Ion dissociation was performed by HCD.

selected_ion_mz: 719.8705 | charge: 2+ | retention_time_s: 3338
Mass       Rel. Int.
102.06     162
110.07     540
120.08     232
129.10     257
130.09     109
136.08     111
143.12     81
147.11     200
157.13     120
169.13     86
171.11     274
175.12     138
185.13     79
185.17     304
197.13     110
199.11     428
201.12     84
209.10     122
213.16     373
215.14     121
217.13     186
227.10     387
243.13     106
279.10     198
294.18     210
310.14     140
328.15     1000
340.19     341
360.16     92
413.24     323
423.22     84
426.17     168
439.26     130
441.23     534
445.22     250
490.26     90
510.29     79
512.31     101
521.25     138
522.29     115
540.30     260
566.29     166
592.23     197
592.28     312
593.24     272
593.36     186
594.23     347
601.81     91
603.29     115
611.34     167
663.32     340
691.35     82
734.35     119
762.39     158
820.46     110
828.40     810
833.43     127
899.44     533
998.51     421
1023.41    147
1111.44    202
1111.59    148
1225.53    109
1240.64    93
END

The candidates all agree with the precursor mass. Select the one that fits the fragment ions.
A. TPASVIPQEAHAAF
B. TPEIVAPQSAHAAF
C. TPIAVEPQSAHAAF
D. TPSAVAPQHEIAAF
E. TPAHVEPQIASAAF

TPEIVAPQSAHAAF, choice B.

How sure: 99%
Fragment annotation: Imm-E = 102.06 | Imm-H = 110.07 | Imm-F = 120.08 | a_2 = 171.11 | internal IV-28 = 185.17 | b_2 = 199.11 | internal AH = 209.10 | internal IV = 213.16 | internal EI-28 = 215.14 | internal PE = 227.10 | internal EI = 243.13 | b_3-18 = 310.14 | b_3 = 328.15 | internal PEI = 340.19 | a_4 = 413.24 | b_4-18 = 423.22 | internal PEIV = 439.26 | b_4 = 441.23 | y_4 = 445.22 | internal PEIVA = 510.29 | a_5 = 512.31 | internal PQSAH = 521.25 | b_5-18 = 522.29 | b_5 = 540.30 | b_11(2+) = 566.29 | internal PQSAHA = 592.28 | b_12(2+) = 601.81 | y_6 = 603.29 | b_6 = 611.34 | y_8 = 828.40 | y_9 = 899.44 | y_10 = 998.51 | y_11 = 1111.59 | y_12 = 1240.64